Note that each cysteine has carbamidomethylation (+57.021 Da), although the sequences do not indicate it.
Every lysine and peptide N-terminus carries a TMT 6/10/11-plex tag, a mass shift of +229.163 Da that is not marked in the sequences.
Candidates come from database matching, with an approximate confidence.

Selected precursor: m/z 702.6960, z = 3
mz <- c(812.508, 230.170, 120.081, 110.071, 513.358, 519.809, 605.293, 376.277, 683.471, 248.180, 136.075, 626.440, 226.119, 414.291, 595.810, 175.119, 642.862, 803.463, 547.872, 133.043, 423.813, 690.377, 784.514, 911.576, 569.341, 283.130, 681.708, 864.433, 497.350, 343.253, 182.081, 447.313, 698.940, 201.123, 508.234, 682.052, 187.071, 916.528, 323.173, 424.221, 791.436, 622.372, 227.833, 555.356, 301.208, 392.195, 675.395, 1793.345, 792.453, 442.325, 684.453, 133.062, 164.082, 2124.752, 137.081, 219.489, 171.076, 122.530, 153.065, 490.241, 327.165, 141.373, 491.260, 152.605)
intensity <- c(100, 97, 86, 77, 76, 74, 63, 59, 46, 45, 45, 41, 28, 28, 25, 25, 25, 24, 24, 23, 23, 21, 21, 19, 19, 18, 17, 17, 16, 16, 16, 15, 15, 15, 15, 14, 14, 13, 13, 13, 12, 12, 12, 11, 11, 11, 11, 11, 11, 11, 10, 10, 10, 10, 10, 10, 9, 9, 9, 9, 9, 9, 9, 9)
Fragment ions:
m/z 182.081: y1
m/z 283.130: y2
m/z 508.234: y4
m/z 605.293: y5
m/z 301.208: b1
m/z 414.291: b2
m/z 513.358: b3
m/z 626.440: b4
m/z 683.471: b5
m/z 812.508: b6
m/z 911.576: b7
m/z 784.514: a6
m/z 323.173: int QPP
m/z 327.165: int PQT
m/z 424.221: int PPQT
m/z 133.043: immonium C(cam)
m/z 136.075: immonium Y
m/z 230.170: tag ion
Suggested sequence: ALVIGEVTSGGCQPPQTY
Est. probability: 99%
Mods: only the fixed ones
Chemical formula: C89[13C]4H149N22[15N]O30S
Precursor mass error: -0.2 ppm
Intensity explained: 41%
Bonds covered: 11 of 17
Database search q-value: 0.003
Order taken from the database: T8-Q13, P15-Q16

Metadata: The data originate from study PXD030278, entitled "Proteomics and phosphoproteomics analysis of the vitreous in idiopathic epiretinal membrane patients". The sample derives from Homo sapiens. Experimental condition: material: vitreous humor. Cleaved with trypsin. Fragment spectra were generated by HCD and measured on Orbitrap Exploris 480.